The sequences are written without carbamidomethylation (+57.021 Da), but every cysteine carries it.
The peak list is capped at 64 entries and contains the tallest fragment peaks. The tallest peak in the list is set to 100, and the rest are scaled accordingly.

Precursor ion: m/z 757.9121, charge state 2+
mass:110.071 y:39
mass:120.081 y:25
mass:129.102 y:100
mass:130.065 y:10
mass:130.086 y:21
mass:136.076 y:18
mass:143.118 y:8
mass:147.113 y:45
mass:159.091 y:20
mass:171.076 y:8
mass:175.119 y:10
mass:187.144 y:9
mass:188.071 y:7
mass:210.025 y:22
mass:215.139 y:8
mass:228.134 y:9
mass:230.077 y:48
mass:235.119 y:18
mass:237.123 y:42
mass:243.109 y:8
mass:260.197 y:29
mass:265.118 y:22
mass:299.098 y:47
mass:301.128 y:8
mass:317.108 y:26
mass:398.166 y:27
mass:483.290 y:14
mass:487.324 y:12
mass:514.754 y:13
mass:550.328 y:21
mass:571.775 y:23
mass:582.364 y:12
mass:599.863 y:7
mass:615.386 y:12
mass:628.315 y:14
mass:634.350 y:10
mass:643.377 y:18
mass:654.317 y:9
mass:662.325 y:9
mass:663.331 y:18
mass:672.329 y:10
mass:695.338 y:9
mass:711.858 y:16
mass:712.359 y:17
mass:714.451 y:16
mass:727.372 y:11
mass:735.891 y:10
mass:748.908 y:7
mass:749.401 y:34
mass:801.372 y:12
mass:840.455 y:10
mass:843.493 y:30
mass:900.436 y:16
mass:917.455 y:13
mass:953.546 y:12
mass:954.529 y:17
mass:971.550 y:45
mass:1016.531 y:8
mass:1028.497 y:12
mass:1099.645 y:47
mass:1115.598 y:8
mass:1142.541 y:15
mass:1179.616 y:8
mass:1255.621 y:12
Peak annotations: y1 +K = 147.113; y2 +I = 260.197; y4 +NL = 487.324; y5 +Q = 615.386; y6 +V = 714.451; y7 +E = 843.493; y8 +Q = 971.550; y9 +K = 1099.645; y9++ = 550.328; y10++ +V = 599.863; y11++ +S = 643.377; b2 +ND = 230.077; b3 +S = 317.108; b6 +VKQ = 672.329; b7 +E = 801.372; b8 +V = 900.436; b9 +Q = 1028.497; b9++ = 514.754; b10 +N = 1142.541; b10++ = 571.775; b11 +L = 1255.621; b11++ = 628.315; y1-H2O = 129.102; y1-NH3 = 130.086; y8-H2O = 953.546; y8-NH3 = 954.529; b3-H2O = 299.098; b4-H2O = 398.166; b6-H2O = 654.317; prec-H2O++ = 748.908; prec-NH3++ = 749.401; internal VQ = 228.134; internal QN = 243.109
Potential peptides:
- NDSVKQEVQNLIK - 0.99
Elemental formula: C64H111N19O23
Cleavages seen: 11 of 12
Precursor neutral mass: 1513.810 Da

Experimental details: The sample originates from Homo sapiens. Recorded for this sample: material: lung tissue; clinical group: adjacent non-malignant lung tissue; method: nanoLC-MS/MS, Q Exactive Plus, data-dependent, label-free. MS2 fragmentation method: HCD.